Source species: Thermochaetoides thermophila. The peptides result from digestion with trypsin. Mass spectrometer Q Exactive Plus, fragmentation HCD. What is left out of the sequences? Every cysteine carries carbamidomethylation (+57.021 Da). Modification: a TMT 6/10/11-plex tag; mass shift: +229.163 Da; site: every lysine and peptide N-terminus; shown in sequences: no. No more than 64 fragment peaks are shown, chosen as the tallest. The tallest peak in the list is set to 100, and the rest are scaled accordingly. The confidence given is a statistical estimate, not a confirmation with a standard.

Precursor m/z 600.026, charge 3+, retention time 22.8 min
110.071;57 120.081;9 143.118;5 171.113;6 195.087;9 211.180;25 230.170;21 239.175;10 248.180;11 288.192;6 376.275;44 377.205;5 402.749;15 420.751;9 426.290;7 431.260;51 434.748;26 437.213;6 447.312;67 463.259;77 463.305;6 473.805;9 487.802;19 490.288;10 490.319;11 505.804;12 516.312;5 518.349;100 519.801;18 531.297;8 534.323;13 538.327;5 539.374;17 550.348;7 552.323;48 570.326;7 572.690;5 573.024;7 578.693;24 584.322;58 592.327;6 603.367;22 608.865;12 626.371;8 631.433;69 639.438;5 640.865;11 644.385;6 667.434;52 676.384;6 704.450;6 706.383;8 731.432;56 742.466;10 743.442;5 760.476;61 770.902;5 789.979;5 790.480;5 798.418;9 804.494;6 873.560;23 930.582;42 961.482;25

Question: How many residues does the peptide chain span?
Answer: A total of 12 residues.

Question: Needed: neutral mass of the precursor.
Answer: 1797.056 Da [(m/z − 1.00728) × 3].

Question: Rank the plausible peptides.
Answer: M[+15.9949]LIQHGLELAAK
Confidence in the match: confident, 99%

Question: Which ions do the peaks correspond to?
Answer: y1+ = 376.28, y2+ = 447.31, y3+ = 518.35, y4+ = 631.43, y5+ = 760.48, y6+ = 873.56, y7+ = 930.58, y8++ = 534.32, b1+ = 377.21, b2+ = 490.29, b3+ = 603.37, b4+ = 731.43, b5++ = 434.75, b6++ = 463.26, b7++ = 519.80, b8++ = 584.32, b9++ = 640.87, b10++ = 676.38, y5-H2O+ = 742.47, y5-NH3+ = 743.44, b2-CH4SO+ = 426.29, b3-CH4SO+ = 539.37, b4-CH4SO+ = 667.43, b5-CH4SO+ = 804.49, precursor-CH4SO+++ = 578.69, internal-GL-CO = 143.12, internal-GL = 171.11, internal-HG = 195.09, internal-HGLE = 437.21, imm H = 110.07, tag ion = 230.17

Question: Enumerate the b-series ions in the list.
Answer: b1, b2, b3, b4, b5, b6, b7, b8, b9 and b10.

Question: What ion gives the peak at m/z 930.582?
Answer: m/z 930.582 is assigned as y7+, that is, the last 7 residues (GLELAAK), charge 1+.

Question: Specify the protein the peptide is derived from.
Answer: N-acetyltransferase domain-containing protein (CTHT_0010460, G0S0L7, Chaetomium thermophilum), residues 160 to 171.